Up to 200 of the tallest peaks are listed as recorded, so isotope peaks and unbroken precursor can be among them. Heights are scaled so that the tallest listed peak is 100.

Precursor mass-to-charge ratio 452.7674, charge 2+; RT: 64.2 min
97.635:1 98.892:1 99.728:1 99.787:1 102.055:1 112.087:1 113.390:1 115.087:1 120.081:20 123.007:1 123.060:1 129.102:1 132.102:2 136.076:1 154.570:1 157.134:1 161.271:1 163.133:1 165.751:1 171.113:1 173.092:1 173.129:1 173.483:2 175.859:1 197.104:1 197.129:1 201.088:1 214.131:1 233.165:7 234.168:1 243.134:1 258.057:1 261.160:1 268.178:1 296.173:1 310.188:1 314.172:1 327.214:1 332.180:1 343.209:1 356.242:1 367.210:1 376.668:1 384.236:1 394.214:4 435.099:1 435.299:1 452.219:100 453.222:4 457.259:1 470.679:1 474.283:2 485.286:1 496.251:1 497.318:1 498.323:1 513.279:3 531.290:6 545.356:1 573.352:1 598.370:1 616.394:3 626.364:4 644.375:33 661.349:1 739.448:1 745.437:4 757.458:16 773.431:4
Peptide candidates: {"FLGRVAEL": "95%"}
Mods: none; Matched intensity: 43%; Bonds covered: 5 of 7; Protein's organism: Homo sapiens; Residues whose order the peaks leave open: G3-R4, A6-E7
Ions assigned: 132.102: y(1) | 332.180: y(3) | 644.375: y(6) | 757.458: y(7) | 261.160: b(2) | 474.283: b(4) | 573.352: b(5) | 773.431: b(7) | 243.134: y(2)-H2O | 314.172: y(3)-H2O | 626.364: y(6)-H2O | 739.448: y(7)-H2O | 457.259: b(4)-NH3 | 233.165: a(2) | 545.356: a(5) | 745.437: a(7) | 171.113: int LG | 173.092: int AE-CO | 201.088: int AE | 214.131: int GR | 327.214: int LGR | 384.236: int GRVA | 102.055: imm. E | 112.087: imm. R-NH3 | 120.081: imm. F | 234.168: a(2) isotope

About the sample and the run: Derived from Homo sapiens. Recorded for this sample: run type: fraction series; strain: SK-N-MC expressing HLA-A*02:01; material: cells; health: Ewing sarcoma; treatment: untreated; extract: HLA class I peptides (bb7.2 immunoprecipitation); fraction: 1. The peptides went into the measurement without being digested by a protease. Instrument of acquisition: Orbitrap Fusion.